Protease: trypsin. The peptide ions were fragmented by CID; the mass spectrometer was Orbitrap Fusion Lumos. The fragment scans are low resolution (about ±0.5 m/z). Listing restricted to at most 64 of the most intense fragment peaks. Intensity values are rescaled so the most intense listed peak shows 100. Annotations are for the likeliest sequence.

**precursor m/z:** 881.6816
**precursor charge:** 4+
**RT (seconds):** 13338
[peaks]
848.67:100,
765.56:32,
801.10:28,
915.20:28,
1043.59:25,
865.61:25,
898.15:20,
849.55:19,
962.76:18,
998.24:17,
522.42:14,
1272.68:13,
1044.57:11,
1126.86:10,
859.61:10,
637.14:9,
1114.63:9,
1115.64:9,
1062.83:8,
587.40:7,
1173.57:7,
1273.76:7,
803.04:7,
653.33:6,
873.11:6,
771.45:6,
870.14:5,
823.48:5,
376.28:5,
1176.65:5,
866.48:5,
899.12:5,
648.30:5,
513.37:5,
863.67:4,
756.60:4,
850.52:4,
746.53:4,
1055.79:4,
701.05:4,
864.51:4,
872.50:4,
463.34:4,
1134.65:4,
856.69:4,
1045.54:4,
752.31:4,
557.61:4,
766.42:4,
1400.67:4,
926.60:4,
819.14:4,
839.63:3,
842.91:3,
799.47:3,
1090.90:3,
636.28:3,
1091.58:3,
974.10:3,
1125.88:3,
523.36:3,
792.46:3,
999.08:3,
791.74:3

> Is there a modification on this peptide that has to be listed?
Yes, a TMT 6/10/11-plex tag on the N-terminus, oxidation on M27 and a TMT 6/10/11-plex tag on K28.

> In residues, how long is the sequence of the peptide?
28 residues in total.

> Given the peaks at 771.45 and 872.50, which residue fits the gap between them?
Delta = 101.05; match: threonine (T) (residue mass 101.05).

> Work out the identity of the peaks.
  376.28 y1
  799.47 y4
  1043.59 y6
  522.42 y6++
  1114.63 y7
  848.67 y13++
  898.15 y14++
  962.76 y15++
  998.24 y16++
  1062.83 y17++
  1126.86 y18++
  513.37 b3
  771.45 b5
  872.50 b6
  1173.57 b9
  1272.68 b10
  637.14 b10++
  1400.67 b11
  765.56 b12++
  801.10 b13++
  865.61 b14++
  915.20 b15++
  1134.65 b19++
  1273.76 b10 M+1

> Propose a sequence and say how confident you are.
{"(tmt)-SPVEETGDEVQEAEVPVENAAAPFFEM(ox)K(tmt)": "99%"}